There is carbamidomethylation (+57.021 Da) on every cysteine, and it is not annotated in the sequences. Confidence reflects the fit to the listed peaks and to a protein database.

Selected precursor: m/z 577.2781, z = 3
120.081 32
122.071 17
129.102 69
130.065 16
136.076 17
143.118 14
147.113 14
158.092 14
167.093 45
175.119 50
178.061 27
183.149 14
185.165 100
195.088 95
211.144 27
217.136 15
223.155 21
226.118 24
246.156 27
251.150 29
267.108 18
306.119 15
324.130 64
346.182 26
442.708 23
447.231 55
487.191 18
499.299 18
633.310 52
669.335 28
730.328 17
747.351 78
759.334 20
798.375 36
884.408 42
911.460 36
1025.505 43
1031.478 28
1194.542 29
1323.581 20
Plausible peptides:
- VIGHEYFHNWTGNR (confidence 99%)
PTMs: none; Formula: C79H108N24O21; Monoisotopic mass: 1728.8121 Da; Taxon: Escherichia coli; Order not shown by the fragments: V1-I2, G3-H4, G12-N13
Fragment assignments: a2 (185.165) | int(GH) (195.088) | y6 (747.351) | int(GHE) (324.130) | y4 (447.231) | y5 (633.310) | y1 (175.119) | int(GH-CO) (167.093) | y7 (884.408) | Imm-F (120.081) | y9 (1194.542) | y8 (1031.478) | y3 (346.182) | y7^2 (442.708) | y10 (1323.581) | y12^2 (759.334) | int(GHEY) (487.191) | int(HE) (267.108) | y6-NH3 (730.328) | Imm-Y (136.076) | int(GHE-H2O) (306.119) | y1-NH3 (158.092)
Probable second peptide in the scan: KNIEFFEAR, charge 2, m/z 577.30; its peaks: y2 (246.156) | y5 (669.335) | y6 (798.375) | y7 (911.460) | y8 (1025.505)

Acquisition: Sample: Escherichia coli. The digest was prepared with trypsin. Instrument used: Q Exactive. Fragmentation used: HCD.